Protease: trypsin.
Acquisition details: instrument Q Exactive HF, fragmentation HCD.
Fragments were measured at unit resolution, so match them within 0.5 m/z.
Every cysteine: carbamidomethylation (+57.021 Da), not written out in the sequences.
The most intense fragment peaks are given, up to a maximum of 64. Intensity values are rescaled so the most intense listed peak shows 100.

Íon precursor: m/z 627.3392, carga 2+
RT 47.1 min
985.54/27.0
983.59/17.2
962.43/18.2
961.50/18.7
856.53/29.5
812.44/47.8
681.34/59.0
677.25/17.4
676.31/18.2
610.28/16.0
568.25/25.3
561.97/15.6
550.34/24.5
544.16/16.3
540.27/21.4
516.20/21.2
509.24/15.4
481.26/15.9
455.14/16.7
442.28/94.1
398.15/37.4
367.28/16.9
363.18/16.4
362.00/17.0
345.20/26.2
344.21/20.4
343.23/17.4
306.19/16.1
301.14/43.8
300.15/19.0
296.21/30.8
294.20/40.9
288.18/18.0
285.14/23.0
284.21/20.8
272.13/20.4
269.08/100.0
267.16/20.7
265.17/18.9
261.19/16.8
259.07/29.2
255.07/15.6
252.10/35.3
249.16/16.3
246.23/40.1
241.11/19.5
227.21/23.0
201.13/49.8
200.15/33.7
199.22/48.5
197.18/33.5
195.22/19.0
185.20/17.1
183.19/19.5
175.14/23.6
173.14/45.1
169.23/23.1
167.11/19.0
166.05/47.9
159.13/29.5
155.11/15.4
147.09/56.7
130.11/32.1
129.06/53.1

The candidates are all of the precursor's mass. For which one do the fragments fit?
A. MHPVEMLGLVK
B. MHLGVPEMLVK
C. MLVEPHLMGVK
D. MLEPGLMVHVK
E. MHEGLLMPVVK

E fits best.

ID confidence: confident
Identified fragments: [(269.08, "b2"), (442.28, "y4"), (681.34, "b6"), (147.09, "y1"), (129.06, "y1-H2O"), (812.44, "b7"), (246.23, "y2"), (398.15, "b3"), (856.53, "y8"), (985.54, "y9"), (345.20, "y3"), (568.25, "b5"), (550.34, "b5-H2O"), (540.27, "a5"), (241.11, "a2"), (455.14, "b4"), (561.97, "y10++")]